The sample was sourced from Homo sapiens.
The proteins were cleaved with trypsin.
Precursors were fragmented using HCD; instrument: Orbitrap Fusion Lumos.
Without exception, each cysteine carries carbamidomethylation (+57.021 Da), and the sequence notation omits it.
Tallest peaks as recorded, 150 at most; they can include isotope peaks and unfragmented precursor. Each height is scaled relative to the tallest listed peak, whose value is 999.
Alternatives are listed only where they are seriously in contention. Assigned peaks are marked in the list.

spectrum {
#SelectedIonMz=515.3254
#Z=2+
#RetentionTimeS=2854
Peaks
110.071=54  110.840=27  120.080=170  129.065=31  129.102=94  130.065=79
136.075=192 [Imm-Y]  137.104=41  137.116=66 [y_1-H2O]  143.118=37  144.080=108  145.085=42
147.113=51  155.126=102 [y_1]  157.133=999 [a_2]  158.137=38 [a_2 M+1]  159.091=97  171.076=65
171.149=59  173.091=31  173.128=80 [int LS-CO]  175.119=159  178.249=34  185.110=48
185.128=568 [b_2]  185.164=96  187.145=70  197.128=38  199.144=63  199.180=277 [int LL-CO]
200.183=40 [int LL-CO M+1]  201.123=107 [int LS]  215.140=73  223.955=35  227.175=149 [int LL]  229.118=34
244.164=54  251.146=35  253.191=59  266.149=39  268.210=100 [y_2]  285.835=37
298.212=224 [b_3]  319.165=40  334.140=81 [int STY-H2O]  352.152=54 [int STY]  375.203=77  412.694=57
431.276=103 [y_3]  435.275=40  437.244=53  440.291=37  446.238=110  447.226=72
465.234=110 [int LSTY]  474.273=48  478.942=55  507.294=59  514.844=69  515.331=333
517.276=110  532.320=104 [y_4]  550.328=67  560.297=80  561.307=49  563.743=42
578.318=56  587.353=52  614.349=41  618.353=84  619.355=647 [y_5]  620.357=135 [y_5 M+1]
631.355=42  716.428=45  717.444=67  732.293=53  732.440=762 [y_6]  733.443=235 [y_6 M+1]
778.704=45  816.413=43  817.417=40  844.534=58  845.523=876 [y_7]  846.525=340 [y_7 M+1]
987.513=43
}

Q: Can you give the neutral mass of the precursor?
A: Applying (m/z − 1.00728) × 2 yields 1028.636 Da.

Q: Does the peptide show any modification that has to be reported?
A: Yes. To be listed: a heavy SILAC label on K9.

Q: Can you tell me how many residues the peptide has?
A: Residues: 9.

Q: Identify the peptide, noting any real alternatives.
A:
* ALLLSTYIK[+8.0142] | near certain, 99%

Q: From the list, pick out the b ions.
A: b2 and b3.

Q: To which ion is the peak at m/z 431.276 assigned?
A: m/z 431.276 is due to y_3, that is, the last 3 residues (YIK), charge 1+.